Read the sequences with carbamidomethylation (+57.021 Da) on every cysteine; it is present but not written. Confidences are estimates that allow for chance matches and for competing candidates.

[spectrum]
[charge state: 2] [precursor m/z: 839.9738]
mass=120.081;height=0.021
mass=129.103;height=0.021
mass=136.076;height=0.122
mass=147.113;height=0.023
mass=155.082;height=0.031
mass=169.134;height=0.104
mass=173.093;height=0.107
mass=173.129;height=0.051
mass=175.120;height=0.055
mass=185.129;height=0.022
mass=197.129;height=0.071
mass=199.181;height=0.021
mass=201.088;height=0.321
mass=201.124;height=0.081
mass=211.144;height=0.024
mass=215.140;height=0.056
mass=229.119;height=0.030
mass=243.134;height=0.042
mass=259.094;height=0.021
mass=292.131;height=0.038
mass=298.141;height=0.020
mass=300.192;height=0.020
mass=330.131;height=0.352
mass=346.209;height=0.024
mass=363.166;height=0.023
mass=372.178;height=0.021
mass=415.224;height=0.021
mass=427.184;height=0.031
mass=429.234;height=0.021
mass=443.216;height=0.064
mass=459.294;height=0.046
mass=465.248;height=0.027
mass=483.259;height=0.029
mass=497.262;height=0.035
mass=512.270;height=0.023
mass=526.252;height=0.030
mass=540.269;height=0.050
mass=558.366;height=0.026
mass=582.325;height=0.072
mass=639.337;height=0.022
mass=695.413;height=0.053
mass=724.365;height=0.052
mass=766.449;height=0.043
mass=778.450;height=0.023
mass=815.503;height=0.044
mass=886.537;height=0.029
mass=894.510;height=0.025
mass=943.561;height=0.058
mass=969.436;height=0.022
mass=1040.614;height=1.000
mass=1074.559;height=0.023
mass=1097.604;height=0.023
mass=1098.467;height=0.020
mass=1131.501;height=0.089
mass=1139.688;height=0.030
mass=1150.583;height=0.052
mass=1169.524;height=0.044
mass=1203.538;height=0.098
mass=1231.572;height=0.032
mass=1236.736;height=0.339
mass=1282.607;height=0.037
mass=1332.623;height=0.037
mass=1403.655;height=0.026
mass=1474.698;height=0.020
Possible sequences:
  AEELPVPGAGSLVLAGAK	99%
Protein match: biotin--[biotin carboxyl-carrier protein] ligase (birA3, A0ABY3Z4K1)
Measured neutral mass: 1677.933 Da
Residues the ladder does not order: A1-E2, G10-L12, A15-A17
Annotation:
y12 1040.61
b3 330.13
y14 1236.74
b2 201.09
a2 173.09
int. PV-CO 169.13
y2-NH3 201.12
int. PV 197.13
b4 443.22
y11 943.56
int. EL-CO 215.14
b5 540.27
y5 459.29
y9 815.50
int. EL 243.13
int. PG 155.08
y13 1139.69
int. PGAGSL 483.26
y10 886.54
y6 558.37
int. LP 211.14
y4 346.21
a5 512.27
y1 147.11
b6 639.34
int. LA 185.13
y1-H2O 129.10
int. EE 259.09
int. EEL 372.18
int. SLV 300.19

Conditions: Organism(s): Streptomyces rimosus subsp. rimosus. Conditions of this sample: material: cells. Proteolytic enzyme: trypsin. What were the spectra measured on? Q Exactive HF. Fragment m/z values are singly charged equivalents where a charge could be assigned, and as recorded otherwise.